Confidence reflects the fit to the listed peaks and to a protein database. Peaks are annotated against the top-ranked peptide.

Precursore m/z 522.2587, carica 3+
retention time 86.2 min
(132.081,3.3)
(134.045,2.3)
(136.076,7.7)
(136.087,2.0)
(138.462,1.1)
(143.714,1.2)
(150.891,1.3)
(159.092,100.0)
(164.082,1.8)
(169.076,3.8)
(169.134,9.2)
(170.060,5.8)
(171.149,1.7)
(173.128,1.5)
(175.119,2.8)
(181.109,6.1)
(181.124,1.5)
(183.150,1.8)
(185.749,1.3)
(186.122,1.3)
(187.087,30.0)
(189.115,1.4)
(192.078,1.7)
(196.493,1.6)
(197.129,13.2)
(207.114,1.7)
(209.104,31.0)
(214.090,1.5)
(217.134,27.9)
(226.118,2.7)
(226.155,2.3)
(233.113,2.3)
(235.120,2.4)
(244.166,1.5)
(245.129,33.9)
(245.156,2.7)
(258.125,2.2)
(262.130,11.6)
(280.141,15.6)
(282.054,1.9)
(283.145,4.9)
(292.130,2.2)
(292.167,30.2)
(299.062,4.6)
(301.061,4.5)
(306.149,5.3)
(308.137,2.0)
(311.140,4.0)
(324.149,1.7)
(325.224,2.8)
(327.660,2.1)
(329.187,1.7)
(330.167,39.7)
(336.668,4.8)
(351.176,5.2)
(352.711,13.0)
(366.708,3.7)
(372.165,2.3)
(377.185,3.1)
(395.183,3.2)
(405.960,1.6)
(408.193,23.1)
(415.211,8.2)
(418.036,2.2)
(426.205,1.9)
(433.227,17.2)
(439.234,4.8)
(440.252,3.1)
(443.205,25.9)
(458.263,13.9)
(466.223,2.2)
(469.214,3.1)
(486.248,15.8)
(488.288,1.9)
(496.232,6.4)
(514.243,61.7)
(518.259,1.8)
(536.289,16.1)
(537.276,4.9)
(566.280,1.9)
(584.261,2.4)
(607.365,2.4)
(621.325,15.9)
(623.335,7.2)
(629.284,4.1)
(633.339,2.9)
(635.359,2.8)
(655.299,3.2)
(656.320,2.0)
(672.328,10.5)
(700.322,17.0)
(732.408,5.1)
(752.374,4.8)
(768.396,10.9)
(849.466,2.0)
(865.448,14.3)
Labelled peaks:
134.045,y1
136.076,imm. Y
159.092,imm. W
169.134,internal PV-CO
181.109,a2
197.129,internal PV
209.104,b2
217.134,internal PF-CO
226.155,internal KP
233.113,y2
245.129,internal PF
258.125,internal AW
262.130,b3-H2O
280.141,b3
283.145,internal FY-CO
292.167,internal YK
311.140,internal FY
325.224,internal KPV
330.167,y3
377.185,internal AAYA
408.193,internal PFY
415.211,a4
433.227,y7 2+
439.234,internal FYK
440.252,y4-H2O
443.205,b4
458.263,y4
486.248,a5
488.288,internal YKPV
496.232,b5-H2O
514.243,b5
536.289,internal PFYK
621.325,y5
633.339,internal PFYKP
672.328,a6
700.322,b6
732.408,internal PFYKPV
768.396,y6
865.448,y7
Plausible peptides:
1. HAAYAWPFYKPVD	99%
Chemical formula: C78H101N17O18
Calculated monoisotopic mass: 1563.7510 Da
Precursor error: +2.1 ppm
Explained intensity: 77%
Bond coverage: 11 of 12
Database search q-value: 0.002
Neutral mass: 1563.754 Da
Termini: one end was not made by the enzyme

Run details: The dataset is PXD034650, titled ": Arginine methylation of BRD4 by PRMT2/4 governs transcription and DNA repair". The sample material stems from Homo sapiens. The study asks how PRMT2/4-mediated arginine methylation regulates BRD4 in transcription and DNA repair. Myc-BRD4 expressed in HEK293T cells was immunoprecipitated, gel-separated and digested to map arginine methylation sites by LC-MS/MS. Myc-BRD4 immunoprecipitated from transfected HEK293T, SDS-PAGE band excised, in-gel trypsin digestion; nanoLC C18 (50 cm) 180 min gradient on Orbitrap Fusion Lumos, DDA with alternating HCD/ETD. Conditions of this sample: strain: HEK293T; material: Myc-BRD4 immunoprecipitate gel band; genotype: overexpression of Myc-BRD4. The sample was digested using trypsin. The spectra come from Orbitrap Fusion Lumos, and fragmentation was by HCD.